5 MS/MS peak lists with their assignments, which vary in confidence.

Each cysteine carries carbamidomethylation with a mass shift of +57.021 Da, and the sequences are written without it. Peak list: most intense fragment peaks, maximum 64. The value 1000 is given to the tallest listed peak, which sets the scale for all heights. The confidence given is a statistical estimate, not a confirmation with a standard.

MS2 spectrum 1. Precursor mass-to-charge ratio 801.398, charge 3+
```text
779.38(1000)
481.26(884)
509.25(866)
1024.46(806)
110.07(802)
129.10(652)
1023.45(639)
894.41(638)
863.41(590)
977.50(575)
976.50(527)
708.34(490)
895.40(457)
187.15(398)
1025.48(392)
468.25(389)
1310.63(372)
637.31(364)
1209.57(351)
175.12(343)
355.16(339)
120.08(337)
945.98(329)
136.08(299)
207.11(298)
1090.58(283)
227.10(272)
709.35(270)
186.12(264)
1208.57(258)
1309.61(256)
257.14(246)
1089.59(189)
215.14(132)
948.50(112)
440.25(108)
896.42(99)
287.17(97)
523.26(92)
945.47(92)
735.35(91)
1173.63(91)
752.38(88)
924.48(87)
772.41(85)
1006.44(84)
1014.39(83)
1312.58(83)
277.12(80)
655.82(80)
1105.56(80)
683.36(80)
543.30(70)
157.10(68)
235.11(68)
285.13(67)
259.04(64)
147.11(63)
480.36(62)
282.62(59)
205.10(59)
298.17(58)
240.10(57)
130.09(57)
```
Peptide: (ac)-SLFHPEQLLSGKEDAANNYAR - 0.90
Intensity explained: 63%; Neutral mass: 2401.172 Da
Interpreted peaks: y1 = 175.12, y4 = 523.26, y5 = 637.31, y6 = 708.34, y7 = 779.38, y8 = 894.41, y9 = 1023.45, y11 = 1208.57, y9-NH3 = 1006.44, y14-H2O 2+ = 752.38, b4-H2O = 509.25, b6-H2O = 735.35, b7-H2O = 863.41, b8-H2O = 976.50, b9-H2O = 1089.59, a2 = 215.14, int(GK) = 186.12, int(PE) = 227.10, int(FH-CO) = 257.14, int(FH) = 285.13, int(PEQ) = 355.16, int(PEQL) = 468.25, H immonium = 110.07, F immonium = 120.08, Y immonium = 136.08, b8-H2O 13C = 977.50, y9 13C = 1024.46, y11 13C = 1209.57

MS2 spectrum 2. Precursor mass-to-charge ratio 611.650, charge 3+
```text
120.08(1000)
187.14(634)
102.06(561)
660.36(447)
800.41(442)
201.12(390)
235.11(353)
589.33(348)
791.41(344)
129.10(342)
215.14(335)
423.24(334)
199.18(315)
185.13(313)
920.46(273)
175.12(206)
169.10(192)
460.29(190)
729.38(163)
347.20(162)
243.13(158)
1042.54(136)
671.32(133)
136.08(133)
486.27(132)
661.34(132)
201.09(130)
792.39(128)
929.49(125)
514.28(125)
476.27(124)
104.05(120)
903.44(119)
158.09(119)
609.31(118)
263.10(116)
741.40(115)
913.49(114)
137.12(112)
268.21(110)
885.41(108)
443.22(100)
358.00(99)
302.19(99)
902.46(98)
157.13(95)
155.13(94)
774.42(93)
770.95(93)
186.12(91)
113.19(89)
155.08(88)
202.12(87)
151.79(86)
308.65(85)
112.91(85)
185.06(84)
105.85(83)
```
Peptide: KTQ(deam)EQLALEMAELTAR - 0.50 / KTQEQ(deam)LALEMAELTAR - 0.50
Positional isomers that this scan does not fully resolve.
Neutral mass: 1831.928 Da
Interpreted peaks, assuming the first: y1 = 175.12, y3 = 347.20, y4 = 460.29, y5 = 589.33, y6 = 660.36, y7 = 791.41, y8 = 920.46, b5 2+ = 308.65, b6 = 729.38, b7 = 800.41, b8 = 913.49, b9 = 1042.54, y1-NH3 = 158.09, y8-H2O = 902.46, E immonium = 102.06, M immonium = 104.05

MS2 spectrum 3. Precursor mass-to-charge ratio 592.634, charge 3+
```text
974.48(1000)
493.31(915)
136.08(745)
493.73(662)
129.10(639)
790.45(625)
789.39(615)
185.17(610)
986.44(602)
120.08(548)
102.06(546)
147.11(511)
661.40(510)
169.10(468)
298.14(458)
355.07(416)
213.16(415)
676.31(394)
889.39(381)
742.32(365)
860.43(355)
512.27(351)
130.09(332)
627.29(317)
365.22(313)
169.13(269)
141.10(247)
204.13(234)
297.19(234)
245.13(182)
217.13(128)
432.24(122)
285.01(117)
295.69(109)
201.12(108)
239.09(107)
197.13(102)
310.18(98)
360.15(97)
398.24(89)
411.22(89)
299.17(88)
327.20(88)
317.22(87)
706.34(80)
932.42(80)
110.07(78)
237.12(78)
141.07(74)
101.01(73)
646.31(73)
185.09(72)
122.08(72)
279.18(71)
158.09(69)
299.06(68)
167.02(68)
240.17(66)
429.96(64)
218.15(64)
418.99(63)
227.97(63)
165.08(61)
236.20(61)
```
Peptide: KPAPVPAEPFDN(deam)TTYK - 0.99
Intensity explained: 62%; Neutral mass: 1774.880 Da
Interpreted peaks: y1 = 147.11, y2 = 310.18, y3 = 411.22, y4 = 512.27, y5 = 627.29, y6 = 742.32, y7 = 889.39, y8 = 986.44, y8 2+ = 493.73, b3 = 297.19, b5 = 493.31, b6 2+ = 295.69, b7 = 661.40, b8 = 790.45, y1-H2O = 129.10, y1-NH3 = 130.09, b3-H2O = 279.18, int(PA-CO) = 141.10, int(PA) = 169.10, int(PV-CO) = 169.13, int(PV) = 197.13, int(PAE) = 298.14, int(PFD) = 360.15, int(PAPV) = 365.22, E immonium = 102.06, F immonium = 120.08, Y immonium = 136.08

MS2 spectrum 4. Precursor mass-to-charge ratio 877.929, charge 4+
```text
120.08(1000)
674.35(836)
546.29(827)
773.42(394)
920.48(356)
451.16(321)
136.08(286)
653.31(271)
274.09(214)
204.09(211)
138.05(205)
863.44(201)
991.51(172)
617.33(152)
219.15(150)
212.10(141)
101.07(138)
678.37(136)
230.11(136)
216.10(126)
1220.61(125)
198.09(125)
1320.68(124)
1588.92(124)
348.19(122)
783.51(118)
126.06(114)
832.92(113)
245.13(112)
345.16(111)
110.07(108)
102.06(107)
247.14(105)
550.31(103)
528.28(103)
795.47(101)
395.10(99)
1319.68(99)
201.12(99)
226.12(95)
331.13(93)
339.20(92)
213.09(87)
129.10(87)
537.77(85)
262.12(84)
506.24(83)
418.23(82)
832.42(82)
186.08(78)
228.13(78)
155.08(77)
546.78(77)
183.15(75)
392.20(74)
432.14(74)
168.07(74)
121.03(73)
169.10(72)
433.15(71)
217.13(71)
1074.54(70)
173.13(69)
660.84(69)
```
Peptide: FPFFNPIQTQVFNTVYNSDDNVFVGAPTGSGK at M+1 - 0.90
Intensity explained: 69%; Neutral mass: 3507.687 Da (M+1 peak)
Interpreted peaks: y4 = 348.19, y6 = 546.29, y7 = 617.33, y8 = 674.35, y9 = 773.42, y10 = 920.48, b2 = 245.13, b3 = 392.20, b5 = 653.31, b7 = 863.44, b8 = 991.51, b10 = 1220.61, b11 = 1319.68, y1-H2O = 129.10, y6-H2O = 528.28, b9-H2O = 1074.54, a2 = 217.13, int(AP) = 169.10, int(TV-CO) = 173.13, int(NT-H2O) = 198.09, int(TV) = 201.12, int(NP) = 212.10, int(NT) = 216.10, int(VF-CO) = 219.15, int(GAP) = 226.12, int(QV) = 228.13, int(QT) = 230.11, int(VF) = 247.14, int(FN) = 262.12, int(PIQ) = 339.20, int(NSDD) = 432.14, int(PFFN) = 506.24, Q immonium = 101.07, F immonium = 120.08, Y immonium = 136.08, b11 13C = 1320.68

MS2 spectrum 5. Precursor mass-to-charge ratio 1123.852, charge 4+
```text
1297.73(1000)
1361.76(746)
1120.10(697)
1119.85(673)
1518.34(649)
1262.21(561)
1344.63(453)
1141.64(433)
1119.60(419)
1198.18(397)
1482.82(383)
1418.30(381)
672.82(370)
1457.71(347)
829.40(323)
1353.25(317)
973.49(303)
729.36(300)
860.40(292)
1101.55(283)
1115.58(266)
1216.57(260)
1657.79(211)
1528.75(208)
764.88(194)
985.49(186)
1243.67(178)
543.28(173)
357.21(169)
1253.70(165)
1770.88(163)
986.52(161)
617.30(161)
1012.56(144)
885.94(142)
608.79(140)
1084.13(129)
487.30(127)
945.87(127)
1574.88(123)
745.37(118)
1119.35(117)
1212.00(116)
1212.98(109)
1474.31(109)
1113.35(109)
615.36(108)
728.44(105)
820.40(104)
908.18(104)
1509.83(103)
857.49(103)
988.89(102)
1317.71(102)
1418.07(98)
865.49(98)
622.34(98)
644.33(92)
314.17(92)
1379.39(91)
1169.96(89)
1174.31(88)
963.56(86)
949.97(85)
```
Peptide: KLDGETTDLQDQIAELQAQIDELKLQLAKKEEELQGALAR - 0.99
Intensity explained: 94%; Neutral mass: 4491.379 Da
Interpreted peaks: y5 = 487.30, y6 = 615.36, y7 = 728.44, y8 = 857.49, y9 = 986.52, y10 = 1115.58, y11 = 1243.67, y11 2+ = 622.34, y19 2+ = 1084.13, y20 2+ = 1141.64, y21 2+ = 1198.18, y22 2+ = 1262.21, y23 2+ = 1297.73, y23 3+ = 865.49, y24 2+ = 1361.76, y24 3+ = 908.18, y25 2+ = 1418.30, y25 3+ = 945.87, y26 2+ = 1482.82, y26 3+ = 988.89, y27 2+ = 1518.34, y27 3+ = 1012.56, y28 2+ = 1574.88, y37 3+ = 1379.39, b3 = 357.21, b5 = 543.28, b6 = 644.33, b7 = 745.37, b8 = 860.40, b9 = 973.49, b10 = 1101.55, b11 = 1216.57, b11 2+ = 608.79, b12 = 1344.63, b12 2+ = 672.82, b13 = 1457.71, b13 2+ = 729.36, b14 = 1528.75, b14 2+ = 764.88, b15 = 1657.79, b15 2+ = 829.40, b16 = 1770.88, b16 2+ = 885.94, b17 2+ = 949.97, b18 2+ = 985.49, y22-NH3 2+ = 1253.70, y24-NH3 2+ = 1353.25, y26-NH3 2+ = 1474.31, y27-NH3 2+ = 1509.83, b15-H2O 2+ = 820.40, parent-H2O 4+ = 1119.35, parent-NH3 4+ = 1119.60, int(IAE) = 314.17, parent-NH3 4+ 13C = 1119.85, parent-NH3 4+ 13C2 = 1120.10

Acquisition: The sample was sourced from Homo sapiens. The proteins had been digested by trypsin. The fragments were produced by HCD.